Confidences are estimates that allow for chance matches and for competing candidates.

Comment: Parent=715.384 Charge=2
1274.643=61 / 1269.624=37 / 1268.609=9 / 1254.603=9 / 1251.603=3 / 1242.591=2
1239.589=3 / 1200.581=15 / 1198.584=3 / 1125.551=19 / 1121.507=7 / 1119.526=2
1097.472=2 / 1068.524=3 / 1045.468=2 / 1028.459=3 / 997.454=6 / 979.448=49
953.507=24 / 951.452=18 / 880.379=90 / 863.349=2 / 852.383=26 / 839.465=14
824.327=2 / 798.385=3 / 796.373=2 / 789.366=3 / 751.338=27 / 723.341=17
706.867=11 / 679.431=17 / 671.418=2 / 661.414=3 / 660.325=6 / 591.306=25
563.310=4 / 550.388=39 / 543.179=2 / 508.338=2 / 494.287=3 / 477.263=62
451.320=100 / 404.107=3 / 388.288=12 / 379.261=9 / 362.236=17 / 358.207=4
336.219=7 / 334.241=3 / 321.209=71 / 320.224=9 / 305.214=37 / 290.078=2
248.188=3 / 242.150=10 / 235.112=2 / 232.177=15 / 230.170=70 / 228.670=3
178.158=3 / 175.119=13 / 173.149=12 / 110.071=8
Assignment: [+304.2071]-GDNC[+57.0215]EVK[+304.2071], probability 0.99
PTMs: a TMTpro tag on the N-terminus, carbamidomethylation on C4 and a TMTpro tag on K7 | Elemental formula: C47[13C]14H102N12[15N]4O20S | Monoisotopic mass: 1428.7528 Da | Matched intensity: 56% | Cleavages seen: 6 of 6 | Observed mass: 1428.753 Da | Peptide ends: one end was not made by the enzyme | Order not fixed by the main ion series: none
Assignments: 290.08 -> int C[+57.0215]E, 305.21 -> tag ion, 334.24 -> a1, 362.24 -> b1, 451.32 -> y1, 477.26 -> b2, 550.39 -> y2, 563.31 -> a3, 591.31 -> b3, 679.43 -> y3, 706.87 -> precursor-NH3(2+), 723.34 -> a4, 751.34 -> b4, 839.47 -> y4, 852.38 -> a5, 863.35 -> b5-NH3, 880.38 -> b5, 951.45 -> a6, 953.51 -> y5, 979.45 -> b6, 1068.52 -> y6

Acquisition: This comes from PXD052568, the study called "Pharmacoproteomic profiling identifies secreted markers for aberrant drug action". Sample source (organism): Homo sapiens. The sample: strain: HepaRG. The proteins were cleaved with trypsin.